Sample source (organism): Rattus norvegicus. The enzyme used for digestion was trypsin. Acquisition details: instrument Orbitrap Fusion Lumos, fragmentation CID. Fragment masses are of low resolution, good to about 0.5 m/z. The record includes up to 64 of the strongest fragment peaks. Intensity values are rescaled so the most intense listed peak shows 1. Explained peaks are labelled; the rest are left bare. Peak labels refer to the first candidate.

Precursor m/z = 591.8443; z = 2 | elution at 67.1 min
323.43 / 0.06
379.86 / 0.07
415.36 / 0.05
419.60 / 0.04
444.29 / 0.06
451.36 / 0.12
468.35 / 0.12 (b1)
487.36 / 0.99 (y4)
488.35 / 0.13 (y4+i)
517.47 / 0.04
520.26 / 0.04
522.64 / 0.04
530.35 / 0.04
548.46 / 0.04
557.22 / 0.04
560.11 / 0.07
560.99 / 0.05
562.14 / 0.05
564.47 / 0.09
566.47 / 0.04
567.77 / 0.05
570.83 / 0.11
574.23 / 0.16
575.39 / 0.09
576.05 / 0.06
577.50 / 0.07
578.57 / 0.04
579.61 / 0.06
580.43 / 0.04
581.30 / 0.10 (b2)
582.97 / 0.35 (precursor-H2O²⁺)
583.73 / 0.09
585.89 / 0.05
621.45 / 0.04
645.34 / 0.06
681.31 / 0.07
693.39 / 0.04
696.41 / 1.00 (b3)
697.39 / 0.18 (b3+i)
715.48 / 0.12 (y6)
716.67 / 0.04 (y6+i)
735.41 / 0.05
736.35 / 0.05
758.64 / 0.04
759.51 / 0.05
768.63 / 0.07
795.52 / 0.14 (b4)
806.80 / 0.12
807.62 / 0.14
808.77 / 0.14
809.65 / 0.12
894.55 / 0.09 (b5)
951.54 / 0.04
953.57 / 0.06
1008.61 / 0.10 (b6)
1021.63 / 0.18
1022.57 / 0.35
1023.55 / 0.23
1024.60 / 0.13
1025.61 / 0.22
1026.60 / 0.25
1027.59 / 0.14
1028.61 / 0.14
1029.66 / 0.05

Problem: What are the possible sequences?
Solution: [TMTpro]-YLDVVNR 98%

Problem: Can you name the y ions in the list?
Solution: y4 and y6.

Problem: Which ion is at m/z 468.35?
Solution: The peak at m/z 468.35 belongs to b1, i.e. the first residue (Y), charge 1+.

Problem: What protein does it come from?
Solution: VWFA and cache domain-containing protein 1 (Cachd1, A0A8I6A388), residues 113 to 119.

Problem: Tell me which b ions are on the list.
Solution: b1, b2, b3, b4, b5 and b6.